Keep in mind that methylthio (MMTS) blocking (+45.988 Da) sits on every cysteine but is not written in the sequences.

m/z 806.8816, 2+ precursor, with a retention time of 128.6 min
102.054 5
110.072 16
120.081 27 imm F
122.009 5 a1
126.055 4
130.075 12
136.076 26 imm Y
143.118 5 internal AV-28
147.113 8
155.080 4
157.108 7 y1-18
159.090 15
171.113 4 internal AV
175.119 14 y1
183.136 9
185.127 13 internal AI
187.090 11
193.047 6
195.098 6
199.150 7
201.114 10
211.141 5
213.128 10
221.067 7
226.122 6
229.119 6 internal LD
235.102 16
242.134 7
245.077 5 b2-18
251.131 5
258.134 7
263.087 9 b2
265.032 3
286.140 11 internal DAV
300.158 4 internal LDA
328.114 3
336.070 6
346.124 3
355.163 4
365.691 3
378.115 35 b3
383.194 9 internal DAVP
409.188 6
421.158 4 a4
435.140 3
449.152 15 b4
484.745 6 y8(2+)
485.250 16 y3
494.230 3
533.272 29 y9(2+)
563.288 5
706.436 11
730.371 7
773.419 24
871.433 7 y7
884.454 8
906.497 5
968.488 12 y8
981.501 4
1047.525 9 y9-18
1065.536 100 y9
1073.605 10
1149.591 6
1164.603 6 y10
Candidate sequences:
1) CLDAVPPSAIDYFR [confident, 99%]
Mods: only the fixed ones | Chemical formula: C72H109N17O21S2 | Calculated mass: 1611.7425 Da | Precursor error: +3.8 ppm | Matched intensity: 57% | Bonds covered: 8 of 13 | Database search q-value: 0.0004 | Taxon: Gallus gallus | Precursor neutral mass: 1611.749 Da

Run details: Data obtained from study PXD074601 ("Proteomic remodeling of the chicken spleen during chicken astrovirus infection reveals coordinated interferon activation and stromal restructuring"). Species sampled: Gallus gallus. Sample details: strain: specific-pathogen-free White Leghorn; material: spleen; time: 4 days post-infection. Enzymatic digestion was performed using trypsin. The spectra were recorded on Q Exactive.